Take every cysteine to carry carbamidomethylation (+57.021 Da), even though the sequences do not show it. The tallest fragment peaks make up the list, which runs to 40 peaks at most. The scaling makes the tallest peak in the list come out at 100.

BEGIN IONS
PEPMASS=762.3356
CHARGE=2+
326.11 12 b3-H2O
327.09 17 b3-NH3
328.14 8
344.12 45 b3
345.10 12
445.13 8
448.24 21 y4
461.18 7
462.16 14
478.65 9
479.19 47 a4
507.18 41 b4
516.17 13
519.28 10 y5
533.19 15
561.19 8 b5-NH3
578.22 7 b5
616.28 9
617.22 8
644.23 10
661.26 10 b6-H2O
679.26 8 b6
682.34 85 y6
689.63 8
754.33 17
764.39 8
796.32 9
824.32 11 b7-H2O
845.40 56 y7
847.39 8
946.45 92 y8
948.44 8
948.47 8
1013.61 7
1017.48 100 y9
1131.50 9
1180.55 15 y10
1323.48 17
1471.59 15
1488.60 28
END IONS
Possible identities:
1. [Formyl]-SNNYATYYADSVK (confidence 0.55)
2. S[Formyl]NNYATYYADSVK (confidence 0.30)
Species: Rattus norvegicus; Neutral mass: 1522.657 Da

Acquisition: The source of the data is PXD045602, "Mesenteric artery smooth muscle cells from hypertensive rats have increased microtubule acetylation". Taxonomy: Rattus norvegicus. Sample conditions: material: mesenteric artery; extract: anti-acetylated tubulin immunoprecipitation, trypsin and Glu-C digest. The digestion used trypsin. The data come from timsTOF Pro. Charge deconvolution was applied to those fragments whose charge was readable.